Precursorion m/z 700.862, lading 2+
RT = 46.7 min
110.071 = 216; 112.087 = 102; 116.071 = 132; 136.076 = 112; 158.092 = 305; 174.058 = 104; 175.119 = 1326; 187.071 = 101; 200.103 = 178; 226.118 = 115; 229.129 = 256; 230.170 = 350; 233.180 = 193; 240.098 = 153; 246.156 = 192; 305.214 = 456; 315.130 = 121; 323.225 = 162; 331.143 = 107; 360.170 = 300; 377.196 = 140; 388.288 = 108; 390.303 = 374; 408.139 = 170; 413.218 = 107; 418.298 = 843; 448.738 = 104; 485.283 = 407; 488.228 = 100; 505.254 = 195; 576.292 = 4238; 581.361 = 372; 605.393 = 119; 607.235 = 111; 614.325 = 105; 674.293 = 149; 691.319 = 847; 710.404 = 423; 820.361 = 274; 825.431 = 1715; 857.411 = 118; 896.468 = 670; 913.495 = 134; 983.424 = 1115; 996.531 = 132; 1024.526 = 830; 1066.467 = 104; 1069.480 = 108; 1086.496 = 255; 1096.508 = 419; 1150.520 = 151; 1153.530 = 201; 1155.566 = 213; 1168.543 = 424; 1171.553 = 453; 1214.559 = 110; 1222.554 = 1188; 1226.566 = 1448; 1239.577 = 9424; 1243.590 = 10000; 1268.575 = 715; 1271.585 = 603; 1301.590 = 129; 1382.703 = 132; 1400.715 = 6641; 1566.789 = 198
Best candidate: [TMTpro]-LYEDAQMAR, near certain, 99%
Molecular formula: C54[13C]7H98N14[15N]2O19S; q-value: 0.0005; Neutral mass: 1399.709 Da
Annotation: parent (1400.715), y5 (576.292), b4 (825.431), y1 (175.119), y8 (983.424), y6 (691.319), b1 (418.298), b6 (1024.526), b5 (896.468), intact tag (305.214), b3 (710.404), a1 (390.303), b2 (581.361), y1-NH3 (158.092), y3-NH3 (360.170), y7 (820.361), y2-NH3 (229.129), b7 (1155.566), y4 (505.254), y2 (246.156), internal YED (408.139), y6-NH3 (674.293), y3 (377.196), a6 (996.531), internal DAQ (315.130), imm. Y (136.076), internal AQM (331.143), imm. R-NH3 (112.087), y4-NH3 (488.228)

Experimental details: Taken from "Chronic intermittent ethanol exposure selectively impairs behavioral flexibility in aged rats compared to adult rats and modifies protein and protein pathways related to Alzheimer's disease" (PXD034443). The sample derives from Rattus norvegicus. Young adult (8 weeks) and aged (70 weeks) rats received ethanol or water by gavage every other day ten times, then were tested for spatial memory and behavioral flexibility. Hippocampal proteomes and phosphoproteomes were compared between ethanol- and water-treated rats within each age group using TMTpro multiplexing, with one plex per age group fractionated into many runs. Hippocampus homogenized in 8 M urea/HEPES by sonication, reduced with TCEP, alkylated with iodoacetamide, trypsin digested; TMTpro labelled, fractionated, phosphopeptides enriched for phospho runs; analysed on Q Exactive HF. Sample details: material: hippocampus; time: aged (70 weeks old at start); tmt mix: ethanol gavage and water gavage rats; fraction: 19. enzyme=trypsin. The mass spectrometer used for acquisition was Q Exactive HF.